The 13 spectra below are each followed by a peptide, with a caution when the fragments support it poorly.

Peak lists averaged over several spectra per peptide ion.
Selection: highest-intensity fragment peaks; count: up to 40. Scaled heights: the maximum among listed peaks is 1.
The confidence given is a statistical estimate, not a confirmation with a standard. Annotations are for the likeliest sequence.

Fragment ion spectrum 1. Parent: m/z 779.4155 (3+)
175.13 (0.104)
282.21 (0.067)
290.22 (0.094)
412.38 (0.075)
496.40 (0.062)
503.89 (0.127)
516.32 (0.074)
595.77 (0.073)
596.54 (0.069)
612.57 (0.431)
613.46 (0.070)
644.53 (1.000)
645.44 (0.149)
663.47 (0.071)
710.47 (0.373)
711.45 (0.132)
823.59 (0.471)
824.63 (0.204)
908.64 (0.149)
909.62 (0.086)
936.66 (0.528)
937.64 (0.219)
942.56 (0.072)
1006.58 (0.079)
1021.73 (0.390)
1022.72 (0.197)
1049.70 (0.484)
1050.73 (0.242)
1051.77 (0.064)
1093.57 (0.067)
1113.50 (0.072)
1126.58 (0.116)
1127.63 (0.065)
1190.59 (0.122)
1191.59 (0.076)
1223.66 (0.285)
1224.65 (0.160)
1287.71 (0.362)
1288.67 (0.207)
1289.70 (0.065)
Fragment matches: 175.13: y1 | 290.22: y2 | 412.38: b7 2+ | 503.89: y8 2+ | 516.32: y4 | 595.77: y10 2+ | 644.53: y11 2+ | 663.47: y5 | 710.47: b6 | 711.45: b6 M+1 | 823.59: b7 | 824.63: b7 M+1 | 908.64: a8 | 936.66: b8 | 937.64: b8 M+1 | 1006.58: y8 | 1021.73: a9 | 1049.70: b9 | 1050.73: b9 M+1 | 1093.57: y9 | 1190.59: y10 | 1191.59: y10 M+1 | 1287.71: y11 | 1288.67: y11 M+1
Putative IDs: {"LRDLPDIIIPPSPVM[+15.9949]FPEDR": "99%"}
Modified residues: oxidation on M15; Organism: Zea mays

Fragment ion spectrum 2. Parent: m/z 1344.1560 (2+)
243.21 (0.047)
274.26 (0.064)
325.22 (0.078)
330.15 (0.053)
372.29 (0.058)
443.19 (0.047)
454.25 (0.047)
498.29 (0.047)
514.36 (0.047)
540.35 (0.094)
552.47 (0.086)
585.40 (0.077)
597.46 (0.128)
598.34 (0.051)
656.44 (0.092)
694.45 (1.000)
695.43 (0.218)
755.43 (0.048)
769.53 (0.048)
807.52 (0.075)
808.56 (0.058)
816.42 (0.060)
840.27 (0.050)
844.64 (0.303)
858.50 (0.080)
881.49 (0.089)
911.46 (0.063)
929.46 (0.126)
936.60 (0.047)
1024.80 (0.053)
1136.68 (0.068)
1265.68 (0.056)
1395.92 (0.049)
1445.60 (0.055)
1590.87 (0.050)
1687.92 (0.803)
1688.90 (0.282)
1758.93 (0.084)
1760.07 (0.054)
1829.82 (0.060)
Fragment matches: 243.21: b2 | 274.26: y2 | 372.29: b3 | 443.19: b4 | 514.36: b5 | 585.40: b6 | 597.46: y5 | 598.34: y5 M+1 | 656.44: b7 | 694.45: y6 | 695.43: y6 M+1 | 807.52: y7 | 844.64: y15 2+ | 858.50: b9 | 911.46: b10-H2O | 929.46: b10 | 936.60: y8 | 1136.68: y10 | 1265.68: y11 | 1590.87: y14 | 1687.92: y15 | 1688.90: y15 M+1 | 1758.93: y16 | 1760.07: y16 M+1
Putative IDs: {"LEEAAAASDAAPPVEEAEELPPPEVR": "99%"}
Modified residues: none

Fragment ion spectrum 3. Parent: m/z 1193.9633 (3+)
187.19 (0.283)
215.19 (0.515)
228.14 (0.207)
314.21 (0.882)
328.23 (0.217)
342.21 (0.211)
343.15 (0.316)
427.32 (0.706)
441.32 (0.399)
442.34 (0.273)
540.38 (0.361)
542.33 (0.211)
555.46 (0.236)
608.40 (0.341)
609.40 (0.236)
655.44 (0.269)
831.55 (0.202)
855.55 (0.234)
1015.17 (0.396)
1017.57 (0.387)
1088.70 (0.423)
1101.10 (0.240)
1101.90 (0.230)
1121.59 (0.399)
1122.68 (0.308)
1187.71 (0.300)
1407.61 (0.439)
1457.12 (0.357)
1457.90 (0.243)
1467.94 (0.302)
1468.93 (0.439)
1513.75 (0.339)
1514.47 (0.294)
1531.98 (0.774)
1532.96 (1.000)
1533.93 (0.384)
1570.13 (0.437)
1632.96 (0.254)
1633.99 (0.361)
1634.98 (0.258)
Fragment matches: 228.14: b2 | 342.21: y3-NH3 | 343.15: b3 | 555.46: b5 or y5-H2O | 831.55: y7 | 1015.17: y19 2+ | 1017.57: y9 | 1088.70: y10 | 1101.10: y21 2+ | 1187.71: y11 | 1407.61: y26 2+ | 1457.12: y27 2+ | 1513.75: y28 2+ | 1570.13: y29 2+
Putative IDs: {"NIDVLLVEQEIIGDDRSALEAVVAADEELTALR": "90%"}
Modified residues: none

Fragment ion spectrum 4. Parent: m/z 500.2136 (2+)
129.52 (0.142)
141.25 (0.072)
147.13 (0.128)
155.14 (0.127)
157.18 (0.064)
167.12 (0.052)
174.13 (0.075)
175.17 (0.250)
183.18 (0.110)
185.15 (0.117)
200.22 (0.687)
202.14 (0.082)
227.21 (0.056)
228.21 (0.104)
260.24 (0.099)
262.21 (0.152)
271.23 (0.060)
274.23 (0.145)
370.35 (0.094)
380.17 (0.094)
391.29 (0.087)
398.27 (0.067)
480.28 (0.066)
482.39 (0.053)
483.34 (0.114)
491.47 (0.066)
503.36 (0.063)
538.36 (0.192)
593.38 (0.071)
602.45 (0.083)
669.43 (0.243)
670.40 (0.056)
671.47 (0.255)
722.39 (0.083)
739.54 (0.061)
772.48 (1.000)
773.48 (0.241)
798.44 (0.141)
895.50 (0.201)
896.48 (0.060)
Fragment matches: 157.18: y1-H2O | 174.13: a2 | 175.17: y1 | 185.15: b2-NH3 | 202.14: b2 | 262.21: y2 | 391.29: y3 | 491.47: precursor-H2O 2+ | 538.36: y4 | 669.43: y5 | 670.40: y5 M+1 | 798.44: y6
Putative IDs: {"NSEMFESR": "99%"}
Modified residues: none

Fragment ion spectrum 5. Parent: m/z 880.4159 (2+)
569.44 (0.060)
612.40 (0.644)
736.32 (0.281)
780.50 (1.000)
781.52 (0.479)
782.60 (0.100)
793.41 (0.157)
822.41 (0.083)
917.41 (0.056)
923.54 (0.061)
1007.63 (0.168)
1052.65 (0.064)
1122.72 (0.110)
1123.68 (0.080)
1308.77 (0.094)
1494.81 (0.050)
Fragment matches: 612.40: y6 | 736.32: b7-NH3 | 780.50: y8 | 781.52: y8 M+1 | 793.41: b8-NH3 | 1007.63: y11 | 1122.72: y12 | 1123.68: y12 M+1 | 1308.77: y14 | 1494.81: y16
Putative IDs: {"QHDAADDGGIPAPEAPAK": "90%"}
Modified residues: none

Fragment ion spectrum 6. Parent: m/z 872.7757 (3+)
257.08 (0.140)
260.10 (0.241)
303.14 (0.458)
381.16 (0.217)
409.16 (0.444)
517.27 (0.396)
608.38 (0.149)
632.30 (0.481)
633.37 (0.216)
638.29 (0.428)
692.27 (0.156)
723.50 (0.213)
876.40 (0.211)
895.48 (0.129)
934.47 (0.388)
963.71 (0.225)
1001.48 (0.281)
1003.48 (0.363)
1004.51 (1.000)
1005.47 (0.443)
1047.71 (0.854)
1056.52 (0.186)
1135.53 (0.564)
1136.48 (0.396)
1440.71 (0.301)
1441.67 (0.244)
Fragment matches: 303.14: y2 | 409.16: b4-NH3 | 517.27: y4 | 608.38: b13-H2O 2+ | 632.30: y5 | 633.37: y5 M+1 | 692.27: y11 2+ | 934.47: b18-H2O 2+ | 963.71: y17 2+ | 1004.51: y8 | 1005.47: y8 M+1 | 1047.71: y19 2+ | 1135.53: y9 | 1136.48: y9 M+1 | 1440.71: y12 | 1441.67: y12 M+1
Putative IDs: {"QPLSPPALSGDLGTFMSWVDDVRK": "65%", "QPLSPPALSGDLGTFMAW[+15.9949]VDDVRK": "15%", "QPLSPPALSGDLGTFM[+15.9949]AWVDDVRK": "10%"}

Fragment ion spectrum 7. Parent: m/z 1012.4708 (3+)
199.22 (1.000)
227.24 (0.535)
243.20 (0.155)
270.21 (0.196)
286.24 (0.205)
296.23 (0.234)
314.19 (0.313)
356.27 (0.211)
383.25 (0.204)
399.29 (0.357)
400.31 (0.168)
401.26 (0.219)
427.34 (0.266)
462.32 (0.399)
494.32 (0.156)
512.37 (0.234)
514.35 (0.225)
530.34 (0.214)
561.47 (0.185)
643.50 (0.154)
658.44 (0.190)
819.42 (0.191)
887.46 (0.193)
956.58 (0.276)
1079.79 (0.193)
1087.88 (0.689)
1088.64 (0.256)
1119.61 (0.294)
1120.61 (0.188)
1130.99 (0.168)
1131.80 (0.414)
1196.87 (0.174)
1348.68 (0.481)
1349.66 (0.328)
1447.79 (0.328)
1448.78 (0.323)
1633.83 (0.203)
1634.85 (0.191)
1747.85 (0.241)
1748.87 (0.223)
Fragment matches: 199.22: a2 | 227.24: b2 | 356.27: b3 | 462.32: y3 | 512.37: b5-H2O | 530.34: b5 | 561.47: y4 | 643.50: b6 | 819.42: y6 | 956.58: y7 | 1087.88: y17 2+ | 1119.61: y8 | 1120.61: y8 M+1 | 1131.80: y18 2+ | 1196.87: y19 2+ | 1348.68: y10 | 1349.66: y10 M+1 | 1447.79: y11 | 1448.78: y11 M+1 | 1633.83: y12 | 1634.85: y12 M+1
Putative IDs: {"LIESSLMSPSEIN[+0.9840]WVNDYHEEVWEK": "70%", "LIESSLMSPSEINWVN[+0.9840]DYHEEVWEK": "30%"}
Same sequence; the site is what is uncertain.

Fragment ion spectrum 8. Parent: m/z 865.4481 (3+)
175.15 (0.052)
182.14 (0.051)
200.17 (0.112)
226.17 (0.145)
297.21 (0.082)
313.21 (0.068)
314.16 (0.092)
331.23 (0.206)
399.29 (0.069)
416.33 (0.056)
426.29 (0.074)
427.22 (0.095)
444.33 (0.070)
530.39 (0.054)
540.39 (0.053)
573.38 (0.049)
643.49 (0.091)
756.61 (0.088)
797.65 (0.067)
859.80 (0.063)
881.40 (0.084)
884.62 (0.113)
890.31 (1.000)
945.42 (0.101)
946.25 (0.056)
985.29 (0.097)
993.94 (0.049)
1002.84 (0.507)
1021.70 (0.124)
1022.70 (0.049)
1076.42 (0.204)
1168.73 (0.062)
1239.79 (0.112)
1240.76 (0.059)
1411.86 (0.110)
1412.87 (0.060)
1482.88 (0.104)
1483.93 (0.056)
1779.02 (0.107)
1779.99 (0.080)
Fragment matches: 175.15: y1 | 182.14: b2-H2O | 200.17: b2 | 313.21: b3-H2O | 314.16: b3-NH3 | 331.23: b3 | 399.29: y4-NH3 | 416.33: y4 | 426.29: b4-H2O | 427.22: b4-NH3 | 444.33: b4 | 530.39: y5 | 573.38: b5-H2O | 643.49: y6 | 756.61: y7 | 859.80: precursor-H2O 3+ | 881.40: y17-H2O 2+ or y17-NH3 2+ | 884.62: y8 | 890.31: y17 2+ | 945.42: y18-H2O 2+ or y18-NH3 2+ | 1002.84: y19 2+ | 1021.70: y9 | 1022.70: y9 M+1 | 1076.42: y20 2+ | 1168.73: y10 | 1239.79: y11 | 1411.86: y13 | 1412.87: y13 M+1 | 1482.88: y14 | 1483.93: y14 M+1 | 1779.02: y17 | 1779.99: y17 M+1
Putative IDs: {"QAMLFPQPAQAGDAFHQILNGLAR": "99%"}
Modified residues: none

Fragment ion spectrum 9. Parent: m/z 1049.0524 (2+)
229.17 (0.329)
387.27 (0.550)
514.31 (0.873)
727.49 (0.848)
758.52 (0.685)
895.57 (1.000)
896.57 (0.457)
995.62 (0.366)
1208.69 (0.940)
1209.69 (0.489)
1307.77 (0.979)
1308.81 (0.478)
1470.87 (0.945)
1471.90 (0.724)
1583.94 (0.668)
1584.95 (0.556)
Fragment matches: 229.17: b2 | 387.27: a4 | 514.31: b5 | 758.52: y8 | 895.57: y9 | 896.57: y9 M+1 | 1208.69: y12 | 1209.69: y12 M+1 | 1307.77: y13 | 1308.81: y13 M+1 | 1470.87: y14 | 1471.90: y14 M+1 | 1583.94: y15 | 1584.95: y15 M+1
Putative IDs: {"LDDAVLYVDVVHANAAQGVK": "90%"}
Modified residues: none

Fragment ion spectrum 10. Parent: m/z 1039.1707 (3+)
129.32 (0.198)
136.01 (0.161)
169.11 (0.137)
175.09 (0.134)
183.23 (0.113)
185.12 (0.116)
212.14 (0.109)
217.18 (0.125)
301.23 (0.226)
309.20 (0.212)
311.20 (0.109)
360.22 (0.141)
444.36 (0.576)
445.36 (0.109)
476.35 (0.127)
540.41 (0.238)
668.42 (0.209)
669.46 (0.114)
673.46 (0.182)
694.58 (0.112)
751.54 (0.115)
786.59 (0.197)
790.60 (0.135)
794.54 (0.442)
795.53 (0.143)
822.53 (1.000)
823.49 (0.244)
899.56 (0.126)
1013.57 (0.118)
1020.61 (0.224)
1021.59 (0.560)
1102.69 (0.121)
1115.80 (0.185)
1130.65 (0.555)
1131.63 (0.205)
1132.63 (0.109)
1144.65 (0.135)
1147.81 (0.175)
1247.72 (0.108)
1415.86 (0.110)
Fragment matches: 444.36: y4 | 445.36: y4 M+1 | 540.41: b6 | 673.46: y6 | 694.58: b8 | 751.54: b9 | 786.59: y7 | 794.54: a10 | 822.53: b10 | 823.49: b10 M+1 | 899.56: y8 | 1013.57: y9 | 1102.69: a13 | 1130.65: b13 | 1131.63: b13 M+1 | 1144.65: y10 | 1147.81: y20 2+
Putative IDs: {"RAGPSAPGGAPPNPFDFSTM[+15.9949]MNLLNDPSIK": "80%", "RAGPSAPGGAPPNPFDFSTMM[+15.9949]NLLNDPSIK": "5%"}
Same sequence; the site is what is uncertain.

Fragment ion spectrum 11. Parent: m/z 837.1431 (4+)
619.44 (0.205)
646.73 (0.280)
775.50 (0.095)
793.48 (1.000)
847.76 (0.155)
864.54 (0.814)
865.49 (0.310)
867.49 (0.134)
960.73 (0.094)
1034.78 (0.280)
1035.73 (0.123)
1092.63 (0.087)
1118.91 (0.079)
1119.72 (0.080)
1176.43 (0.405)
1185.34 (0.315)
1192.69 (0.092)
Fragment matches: 619.44: y5 | 775.50: y7-H2O | 793.48: y7 | 847.76: b14-H2O 2+ | 864.54: y8 | 865.49: y8 M+1 | 1034.78: b17 2+ | 1092.63: y10 | 1118.91: b19-H2O 2+ | 1185.34: b20 2+ | 1192.69: b10-NH3
Putative IDs: {"QQLVHDDLLFHYSDQDLADDLASSEESVR": "60%", "anything else": "40%"}

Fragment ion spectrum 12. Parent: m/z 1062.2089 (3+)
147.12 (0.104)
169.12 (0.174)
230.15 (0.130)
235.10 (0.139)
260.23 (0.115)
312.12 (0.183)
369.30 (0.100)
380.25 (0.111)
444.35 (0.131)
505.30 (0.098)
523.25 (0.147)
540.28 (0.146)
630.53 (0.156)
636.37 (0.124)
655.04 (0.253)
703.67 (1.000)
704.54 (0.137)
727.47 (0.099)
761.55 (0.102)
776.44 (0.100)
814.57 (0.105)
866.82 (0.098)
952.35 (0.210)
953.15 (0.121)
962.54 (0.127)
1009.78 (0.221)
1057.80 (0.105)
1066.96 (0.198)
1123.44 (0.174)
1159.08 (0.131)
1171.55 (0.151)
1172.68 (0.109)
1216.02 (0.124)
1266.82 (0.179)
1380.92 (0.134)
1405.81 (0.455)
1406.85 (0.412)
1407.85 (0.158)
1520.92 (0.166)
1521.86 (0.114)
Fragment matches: 147.12: y1 | 260.23: y2 | 444.35: y4 | 523.25: b6-NH3 | 540.28: b6 | 630.53: y6 | 636.37: b7-NH3 | 703.67: y13 2+ | 761.55: y14 2+ | 814.57: y8 | 1057.80: y10 | 1066.96: y20 2+ | 1159.08: y22 2+ | 1216.02: y23 2+ | 1266.82: y24 2+ | 1380.92: y26 2+
Putative IDs: {"NGGPVDITNALNN[+0.9840]GLLVDPHDQN[+0.9840]AIADALLK": "50%", "NGGPVDITNALNN[+0.9840]GLLVDPHDQ[+0.9840]NAIADALLK": "25%", "NGGPVDITNALN[+0.9840]NGLLVDPHDQN[+0.9840]AIADALLK": "10%", "NGGPVDITNALN[+0.9840]N[+0.9840]GLLVDPHDQNAIADALLK": "10%"}
Same sequence; the site is what is uncertain.
Organism: Zea mays

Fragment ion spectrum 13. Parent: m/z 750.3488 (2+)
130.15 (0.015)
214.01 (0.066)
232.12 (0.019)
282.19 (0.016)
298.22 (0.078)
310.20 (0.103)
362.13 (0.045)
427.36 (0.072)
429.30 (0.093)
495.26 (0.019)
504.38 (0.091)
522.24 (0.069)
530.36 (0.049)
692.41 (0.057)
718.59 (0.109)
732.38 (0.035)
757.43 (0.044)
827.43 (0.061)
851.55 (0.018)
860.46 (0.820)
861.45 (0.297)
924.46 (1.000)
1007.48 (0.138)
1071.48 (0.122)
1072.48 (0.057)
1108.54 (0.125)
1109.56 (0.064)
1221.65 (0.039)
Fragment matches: 310.20: b3-H2O | 429.30: b4 | 504.38: y4-H2O | 522.24: y4 | 827.43: y7 | 924.46: y8 | 1071.48: y9 | 1072.48: y9 M+1
Putative IDs: {"LTLTM[+15.9949]PASM[+15.9949]SMER": "80%", "LTLTM[+15.9949]PASMSM[+15.9949]ER": "10%"}
Same sequence; the site is what is uncertain.
Organism: Zea mays

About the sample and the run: This one is from Zea mays. Fragmented by HCD. Fragment masses are of low resolution, good to about 0.5 m/z.